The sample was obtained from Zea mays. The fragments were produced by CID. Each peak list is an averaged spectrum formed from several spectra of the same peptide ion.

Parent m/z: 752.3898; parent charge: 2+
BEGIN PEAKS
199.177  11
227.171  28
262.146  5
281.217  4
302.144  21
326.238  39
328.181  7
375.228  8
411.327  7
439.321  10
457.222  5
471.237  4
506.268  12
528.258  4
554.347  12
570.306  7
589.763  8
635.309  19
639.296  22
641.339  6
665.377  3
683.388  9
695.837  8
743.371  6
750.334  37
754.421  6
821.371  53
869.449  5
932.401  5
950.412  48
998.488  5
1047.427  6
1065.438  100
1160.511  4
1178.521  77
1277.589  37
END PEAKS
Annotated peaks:
1065.438  y9
1178.521  y10
821.371  y7
950.412  y8
326.238  b3
1277.589  y11
750.334  y6
227.171  b2
639.296  y11^2
635.309  y5
554.347  b5
506.268  y4
199.177  a2
439.321  b4
683.388  b6
589.763  y10^2
695.837  y12^2
375.228  y3
328.181  internal VLD
411.327  a4
754.421  b7
743.371  parent-18^2
1047.427  y9-18
932.401  y8-18
998.488  b9
457.222  internal VLDE
869.449  b8
262.146  y2
1160.511  y10-18
665.377  b6-18
Possible sequences: {"LLVLDEADEMLSR": "almost certain"}
Monoisotopic mass: 1502.7650 Da